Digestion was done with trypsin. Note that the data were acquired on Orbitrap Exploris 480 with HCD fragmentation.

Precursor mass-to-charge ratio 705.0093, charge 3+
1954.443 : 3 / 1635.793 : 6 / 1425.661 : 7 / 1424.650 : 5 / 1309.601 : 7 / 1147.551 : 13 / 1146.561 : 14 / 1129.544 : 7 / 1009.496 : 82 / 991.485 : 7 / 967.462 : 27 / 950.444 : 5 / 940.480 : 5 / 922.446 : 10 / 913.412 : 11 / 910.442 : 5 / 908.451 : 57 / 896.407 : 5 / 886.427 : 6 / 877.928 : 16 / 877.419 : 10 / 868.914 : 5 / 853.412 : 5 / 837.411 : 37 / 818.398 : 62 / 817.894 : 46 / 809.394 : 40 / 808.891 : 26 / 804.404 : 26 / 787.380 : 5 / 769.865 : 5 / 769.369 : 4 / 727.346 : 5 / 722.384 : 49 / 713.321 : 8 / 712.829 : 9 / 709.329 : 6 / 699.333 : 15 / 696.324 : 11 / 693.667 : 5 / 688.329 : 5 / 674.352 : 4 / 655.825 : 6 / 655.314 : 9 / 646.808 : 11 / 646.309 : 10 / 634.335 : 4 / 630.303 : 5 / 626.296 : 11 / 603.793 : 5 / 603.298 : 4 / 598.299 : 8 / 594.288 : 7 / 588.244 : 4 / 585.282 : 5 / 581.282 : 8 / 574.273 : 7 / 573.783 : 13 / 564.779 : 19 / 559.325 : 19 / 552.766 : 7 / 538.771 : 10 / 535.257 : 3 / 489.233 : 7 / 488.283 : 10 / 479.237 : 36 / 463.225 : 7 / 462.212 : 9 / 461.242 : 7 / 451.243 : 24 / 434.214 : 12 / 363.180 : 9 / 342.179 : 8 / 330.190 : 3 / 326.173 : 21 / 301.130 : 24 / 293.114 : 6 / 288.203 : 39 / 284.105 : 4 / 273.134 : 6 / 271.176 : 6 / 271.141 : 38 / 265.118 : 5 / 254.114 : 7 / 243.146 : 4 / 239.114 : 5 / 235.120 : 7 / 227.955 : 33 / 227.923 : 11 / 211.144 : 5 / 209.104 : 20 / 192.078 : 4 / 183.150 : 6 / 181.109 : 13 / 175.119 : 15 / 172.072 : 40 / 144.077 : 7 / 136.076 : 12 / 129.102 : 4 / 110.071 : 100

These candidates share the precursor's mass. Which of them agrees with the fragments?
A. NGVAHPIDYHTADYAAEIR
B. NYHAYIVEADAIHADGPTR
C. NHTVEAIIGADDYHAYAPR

A, i.e. NGVAHPIDYHTADYAAEIR. Matches among the b and y ions: 25 for A, 2 for B and 2 for C.

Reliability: near certain
Assignments:
175.119 → y1
288.203 → y2
488.283 → y4
559.325 → y5
722.384 → y6
837.411 → y7
908.451 → y8
1009.496 → y9
1146.561 → y10
573.783 → y10++
655.314 → y11++
1424.650 → y12
712.829 → y12++
769.369 → y13++
817.894 → y14++
886.427 → y15++
172.072 → b2
271.141 → b3
342.179 → b4
479.237 → b5
804.404 → b8
967.462 → b9
552.766 → b10++
696.324 → b13++
913.412 → b17++
271.176 → y2-NH3
991.485 → y9-H2O
564.779 → y10-H2O++
646.309 → y11-H2O++
808.891 → y14-H2O++
877.419 → y15-H2O++
254.114 → b3-NH3
462.212 → b5-NH3
787.380 → b8-NH3
950.444 → b9-NH3
594.288 → b11-H2O++
144.077 → a2
243.146 → a3
451.243 → a5
699.333 → precursor-NH3+++
181.109 → internal-AH-CO
183.150 → internal-PI-CO
209.104 → internal-AH
211.144 → internal-PI
235.120 → internal-HP
239.114 → internal-HT
273.134 → internal-YH-CO
301.130 → internal-YH
326.173 → internal-PID
489.233 → internal-PIDY
626.296 → internal-PIDYH
727.346 → internal-PIDYHT
110.071 → Imm-H
136.076 → Imm-Y
646.808 → y11-H2O++ isotope
769.865 → y13++ isotope
809.394 → y14-H2O++ isotope
818.398 → y14++ isotope
877.928 → y15-H2O++ isotope
1425.661 → y12 isotope